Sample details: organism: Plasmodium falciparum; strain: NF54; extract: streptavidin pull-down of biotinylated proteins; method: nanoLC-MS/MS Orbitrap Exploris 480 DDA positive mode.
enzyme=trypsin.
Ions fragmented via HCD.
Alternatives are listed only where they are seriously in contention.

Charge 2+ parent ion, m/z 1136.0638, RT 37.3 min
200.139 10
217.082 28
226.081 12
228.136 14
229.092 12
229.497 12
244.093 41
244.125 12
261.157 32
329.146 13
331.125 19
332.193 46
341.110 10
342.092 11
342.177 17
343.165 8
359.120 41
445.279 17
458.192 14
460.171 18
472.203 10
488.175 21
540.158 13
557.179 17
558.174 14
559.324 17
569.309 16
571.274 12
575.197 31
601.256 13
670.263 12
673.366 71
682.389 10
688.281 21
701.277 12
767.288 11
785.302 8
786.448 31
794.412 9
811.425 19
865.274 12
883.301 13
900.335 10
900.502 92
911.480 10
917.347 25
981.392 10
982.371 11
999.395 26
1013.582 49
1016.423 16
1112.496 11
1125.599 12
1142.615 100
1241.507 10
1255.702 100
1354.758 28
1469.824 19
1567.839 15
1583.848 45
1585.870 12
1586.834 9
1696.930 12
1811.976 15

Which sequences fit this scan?
SENEDLNDVIEININNIANK
Reliability: confident
Close rivals: none close

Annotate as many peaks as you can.
261.157 -> y2+ | 332.193 -> y3+ | 445.279 -> y4+ | 559.324 -> y5+ | 673.366 -> y6+ | 786.448 -> y7+ | 900.502 -> y8+ | 1013.582 -> y9+ | 1142.615 -> y10+ | 1255.702 -> y11+ | 1354.758 -> y12+ | 1469.824 -> y13+ | 1583.848 -> y14+ | 1696.930 -> y15+ | 1811.976 -> y16+ | 217.082 -> b2+ | 331.125 -> b3+ | 460.171 -> b4+ | 575.197 -> b5+ | 688.281 -> b6+ | 917.347 -> b8+ | 1016.423 -> b9+ | 244.125 -> y2-NH3+ | 1125.599 -> y10-NH3+ | 557.179 -> b5-H2O+ | 558.174 -> b5-NH3+ | 670.263 -> b6-H2O+ | 785.302 -> b7-NH3+ | 900.335 -> b8-NH3+ | 999.395 -> b9-NH3+ | 1112.496 -> b10-NH3+ | 1241.507 -> b11-NH3+ | 200.139 -> internal LN-CO | 226.081 -> internal EN-H2O | 228.136 -> internal LN | 244.093 -> internal EN | 329.146 -> internal NDV | 341.110 -> internal NED-H2O | 342.177 -> internal NIN | 343.165 -> internal DLN | 359.120 -> internal NED | 458.192 -> internal DLND | 472.203 -> internal NEDL